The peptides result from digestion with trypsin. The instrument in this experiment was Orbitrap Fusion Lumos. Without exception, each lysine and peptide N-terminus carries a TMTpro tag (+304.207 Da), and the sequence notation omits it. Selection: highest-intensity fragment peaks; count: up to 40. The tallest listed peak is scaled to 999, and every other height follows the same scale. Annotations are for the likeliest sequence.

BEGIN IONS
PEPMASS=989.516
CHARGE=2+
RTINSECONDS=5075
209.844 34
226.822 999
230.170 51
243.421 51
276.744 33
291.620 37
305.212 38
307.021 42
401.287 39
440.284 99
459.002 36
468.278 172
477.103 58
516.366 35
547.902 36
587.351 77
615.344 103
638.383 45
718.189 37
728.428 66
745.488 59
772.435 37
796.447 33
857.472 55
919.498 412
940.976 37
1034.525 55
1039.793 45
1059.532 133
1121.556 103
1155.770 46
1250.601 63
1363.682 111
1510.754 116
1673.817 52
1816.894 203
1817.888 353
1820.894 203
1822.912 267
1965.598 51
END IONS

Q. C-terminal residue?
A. Arginine, i.e. R.

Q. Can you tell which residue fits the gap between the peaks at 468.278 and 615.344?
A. The peaks are 147.066 apart, matching phenylalanine (F) with residue mass 147.068.

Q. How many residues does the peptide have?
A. 14 amino acid residues.

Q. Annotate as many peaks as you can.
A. 401.29 = y3 +ILR, 587.35 = y5 +GE, 772.44 = y7 +GQ, 919.50 = y8 +F, 1034.53 = y9 +D, 1121.56 = y10 +S, 1250.60 = y11 +E, 1363.68 = y12 +L, 1510.75 = y13 +F, 468.28 = b1 +Y, 615.34 = b2 +F, 728.43 = b3 +L, 857.47 = b4 +E, 1059.53 = b6 +SD, 440.28 = a1, 305.21 = intact tag

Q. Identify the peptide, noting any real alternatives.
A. YFLESDFGQGEILR, secure, 99%